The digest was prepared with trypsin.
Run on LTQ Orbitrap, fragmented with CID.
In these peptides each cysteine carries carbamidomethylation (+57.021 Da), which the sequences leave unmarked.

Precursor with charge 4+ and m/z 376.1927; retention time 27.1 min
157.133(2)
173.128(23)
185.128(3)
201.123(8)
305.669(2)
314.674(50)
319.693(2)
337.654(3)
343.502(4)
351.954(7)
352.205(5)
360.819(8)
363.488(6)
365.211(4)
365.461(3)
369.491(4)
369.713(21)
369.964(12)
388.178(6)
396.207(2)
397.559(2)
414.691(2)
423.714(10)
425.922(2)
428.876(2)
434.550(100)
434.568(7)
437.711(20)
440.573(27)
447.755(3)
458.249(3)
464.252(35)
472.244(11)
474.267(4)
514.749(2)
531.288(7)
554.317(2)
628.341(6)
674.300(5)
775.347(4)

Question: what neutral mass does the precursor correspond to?
1500.742 Da, found by subtracting 1.00728 from the m/z and multiplying the difference by 4.

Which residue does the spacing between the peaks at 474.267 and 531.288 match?
Spacing 57.021 -> glycine (G), residue mass 57.021.

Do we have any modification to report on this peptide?
Nope.

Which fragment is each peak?
474.267 (y5), 531.288 (y6), 628.341 (y7), 314.674 (y7++), 396.207 (y12+++), 434.550 (y13+++), 472.244 (y14+++), 201.123 (b2), 775.347 (b7), 388.178 (b7++), 437.711 (b8++), 514.749 (b10++), 343.502 (b10+++), 173.128 (a2)

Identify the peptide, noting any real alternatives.
#1 SLDNAHHVPGGGNVK (prob. 0.99)

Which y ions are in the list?
y5, y6, y7, y12, y13 and y14.

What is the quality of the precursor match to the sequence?
That is an error of -1.1 ppm, since the calculated m/z is 376.1931.

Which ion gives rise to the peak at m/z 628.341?
That peak, m/z 628.341, is y7: the last 7 residues (PGGGNVK), charge 1+.

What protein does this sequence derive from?
Microtubule-associated protein 2 (Map2, P20357), residues 1743 to 1757.